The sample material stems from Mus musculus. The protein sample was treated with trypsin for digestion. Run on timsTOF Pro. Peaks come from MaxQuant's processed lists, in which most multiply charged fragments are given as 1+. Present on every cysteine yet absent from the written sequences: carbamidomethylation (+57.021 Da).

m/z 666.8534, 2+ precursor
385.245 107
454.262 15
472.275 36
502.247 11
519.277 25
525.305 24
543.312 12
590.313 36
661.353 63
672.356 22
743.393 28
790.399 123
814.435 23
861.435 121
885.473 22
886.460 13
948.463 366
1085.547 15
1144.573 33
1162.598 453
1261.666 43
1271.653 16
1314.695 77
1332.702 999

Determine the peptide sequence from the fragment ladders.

With m/z 666.8534 and charge 2+, the precursor has a neutral mass of 1331.692 Da.

With water plus a proton (19.018) as the starting point, the y ladder from the C-terminus reads:
y? 519.277: +500.259 = a stretch that the mass alone does not identify
y? 590.313: +71.036 = A
y? 661.353: +71.040 = A
y? 790.399: +129.046 = E
y? 861.435: +71.036 = A
y? 948.463: +87.028 = S
y? 1162.598: +214.135 = perhaps L/I + T (order unknown)
y? 1261.666: +99.068 = V
Whole peptide (MH+) minus the last y ion: 71.03 = A

b-ion series, N-terminus onward, starting at 1.007 (a proton):
b? 385.245: +384.238 = a stretch that the mass alone does not identify
b? 472.275: +87.030 = S
b? 543.312: +71.037 = A
b? 672.356: +129.044 = E
b? 743.393: +71.037 = A
b? 814.435: +71.042 = A
b? 885.473: +71.038 = A
b? 1085.547: +200.074 = perhaps A + E (order unknown)
Step from the last b ion to MH+ less water: 229.14 = perhaps K + T (order unknown)

From these steps alone: AV(214.135 Da)SAEAAA(200.074 Da)(229.14 Da).

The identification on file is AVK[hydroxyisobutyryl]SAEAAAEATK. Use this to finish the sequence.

Gap 214.135 -> K[hydroxyisobutyryl] (214.132)
Gap 200.074 -> EA (200.080)
Gap 229.14 -> TK (229.143)
The whole peptide comes to 1331.693 Da, against 1331.692 measured.

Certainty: fairly high, 90%
Annotation: 1332.702 p | 1162.598 y11 | 948.463 y10 | 790.399 y8 | 861.435 y9 | 385.245 b3 | 661.353 y7 | 1261.666 y12 | 472.275 b4 | 590.313 y6 | 1144.573 y11-H2O | 743.393 b7 | 519.277 y5 | 525.305 b5-H2O | 814.435 b8 | 885.473 b9 | 672.356 b6 | 454.262 b4-H2O | 1085.547 b11 | 543.312 b5 | 502.247 y5-NH3